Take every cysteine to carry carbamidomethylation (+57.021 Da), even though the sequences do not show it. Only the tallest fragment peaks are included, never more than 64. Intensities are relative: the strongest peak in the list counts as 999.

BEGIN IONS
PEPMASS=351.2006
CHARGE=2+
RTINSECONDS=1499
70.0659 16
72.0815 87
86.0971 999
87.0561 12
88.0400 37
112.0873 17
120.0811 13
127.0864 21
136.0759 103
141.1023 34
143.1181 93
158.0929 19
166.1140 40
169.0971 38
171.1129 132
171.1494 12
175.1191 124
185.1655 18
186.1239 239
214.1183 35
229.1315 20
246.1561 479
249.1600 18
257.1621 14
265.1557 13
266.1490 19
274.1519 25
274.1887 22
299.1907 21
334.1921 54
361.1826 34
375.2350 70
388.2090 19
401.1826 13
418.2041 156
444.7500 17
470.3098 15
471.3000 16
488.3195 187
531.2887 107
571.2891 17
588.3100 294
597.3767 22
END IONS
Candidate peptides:
- LGLGDAR (99%)
Mods: none; Calculated monoisotopic mass: 700.3868 Da; Explained intensity: 69%; Backbone bonds with an ion: 6 of 6; From protein: Glycosyl transferase (FRAAL1253, Q0RRA6); Position in protein: 189-195; Precursor neutral mass: 700.387 Da; Order taken from the database: none
Interpreted peaks:
  86.0971 L/I immonium
  88.0400 D immonium
  112.0873 R-NH3 immonium
  143.1181 a2
  158.0929 y1-NH3
  171.1129 b2
  175.1191 y1
  229.1315 y2-NH3
  246.1561 y2
  266.1490 y5++
  361.1826 y3
  401.1826 y4-NH3
  418.2041 y4
  531.2887 y5
  571.2891 y6-NH3
  588.3100 y6

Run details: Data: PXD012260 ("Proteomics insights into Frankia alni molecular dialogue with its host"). Species sampled: Frankia alni ACN14a. Conditions of this sample: strain: ACN14a. Protein cleavage by trypsin. Analysis was carried out on Q Exactive.